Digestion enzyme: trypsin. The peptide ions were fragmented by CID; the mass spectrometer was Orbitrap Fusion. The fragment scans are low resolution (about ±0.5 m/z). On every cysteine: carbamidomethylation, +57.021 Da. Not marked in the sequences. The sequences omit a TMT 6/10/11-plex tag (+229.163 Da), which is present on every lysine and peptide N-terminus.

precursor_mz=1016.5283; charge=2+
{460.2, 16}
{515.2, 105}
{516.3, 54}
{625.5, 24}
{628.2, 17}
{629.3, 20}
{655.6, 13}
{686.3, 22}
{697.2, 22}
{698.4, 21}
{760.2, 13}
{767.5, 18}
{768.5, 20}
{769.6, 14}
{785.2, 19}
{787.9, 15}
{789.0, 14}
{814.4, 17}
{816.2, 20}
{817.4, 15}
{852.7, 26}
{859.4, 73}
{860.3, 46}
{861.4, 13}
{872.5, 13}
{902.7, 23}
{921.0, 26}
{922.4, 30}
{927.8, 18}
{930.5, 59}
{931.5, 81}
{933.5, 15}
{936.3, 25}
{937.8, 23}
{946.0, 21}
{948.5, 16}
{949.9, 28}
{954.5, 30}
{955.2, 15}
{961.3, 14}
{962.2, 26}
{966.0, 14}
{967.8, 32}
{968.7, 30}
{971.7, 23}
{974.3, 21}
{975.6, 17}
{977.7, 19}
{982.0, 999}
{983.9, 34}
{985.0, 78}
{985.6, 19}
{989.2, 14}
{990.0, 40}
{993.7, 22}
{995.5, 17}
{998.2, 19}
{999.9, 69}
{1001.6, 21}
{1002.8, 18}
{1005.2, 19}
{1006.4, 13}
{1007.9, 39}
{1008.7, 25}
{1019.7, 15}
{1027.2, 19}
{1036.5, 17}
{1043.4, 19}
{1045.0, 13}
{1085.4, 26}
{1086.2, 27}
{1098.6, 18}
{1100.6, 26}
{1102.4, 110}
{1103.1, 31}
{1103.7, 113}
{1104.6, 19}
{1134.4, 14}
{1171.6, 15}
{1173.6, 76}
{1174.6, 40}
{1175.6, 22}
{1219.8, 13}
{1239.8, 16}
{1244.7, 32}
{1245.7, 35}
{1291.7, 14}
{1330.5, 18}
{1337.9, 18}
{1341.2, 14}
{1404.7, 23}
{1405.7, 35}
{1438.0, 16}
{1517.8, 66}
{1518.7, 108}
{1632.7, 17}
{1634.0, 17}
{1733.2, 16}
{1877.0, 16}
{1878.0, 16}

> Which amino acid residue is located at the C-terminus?
R (arginine).

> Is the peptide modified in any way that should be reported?
None.

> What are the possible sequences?
AVDLCAAPGSWSQVVSR
Certainty: 0.99

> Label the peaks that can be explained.
1102.4 y10
515.2 b3
931.5 y8-NH3
1173.6 y11
859.4 b6
1517.8 y14
860.3 b6 13C
1174.6 y11 13C
1244.7 y12
1404.7 y13

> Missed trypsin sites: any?
None were missed.

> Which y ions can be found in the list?
y10, y11, y12, y13 and y14.

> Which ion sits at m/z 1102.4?
The annotation at m/z 1102.4 is y10, which stands for the last 10 residues (PGSWSQVVSR), charge 1+.

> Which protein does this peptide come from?
Putative tRNA (cytidine(32)/guanosine(34)-2'-O)-methyltransferase (PAPYR_2419, A0ABQ8UR94), residues 45 to 61.